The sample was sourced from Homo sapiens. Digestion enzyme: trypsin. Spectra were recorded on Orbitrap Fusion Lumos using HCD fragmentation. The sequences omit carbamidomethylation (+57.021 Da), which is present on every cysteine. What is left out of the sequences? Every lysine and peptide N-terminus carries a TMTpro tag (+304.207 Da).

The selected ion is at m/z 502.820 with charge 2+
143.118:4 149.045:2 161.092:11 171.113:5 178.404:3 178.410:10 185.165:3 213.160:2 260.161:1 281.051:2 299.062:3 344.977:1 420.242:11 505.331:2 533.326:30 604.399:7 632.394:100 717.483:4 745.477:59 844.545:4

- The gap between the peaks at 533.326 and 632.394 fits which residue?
  Measured gap 99.068 versus residue mass 99.068: a match to valine (V).

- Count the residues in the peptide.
  7 residues long.

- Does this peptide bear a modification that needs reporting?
  No modifications to list.

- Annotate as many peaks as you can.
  [(632.394, "b3"), (745.477, "b4"), (533.326, "b2"), (161.092, "y2"), (420.242, "b1"), (604.399, "a3"), (171.113, "internal VA"), (717.483, "a4"), (143.118, "internal VA-CO"), (844.545, "b5"), (185.165, "internal LV-CO"), (505.331, "a2"), (213.160, "internal LV"), (260.161, "y3")]

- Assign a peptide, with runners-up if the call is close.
  * DLVIVAA - high, 98%

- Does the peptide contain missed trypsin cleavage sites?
  None present.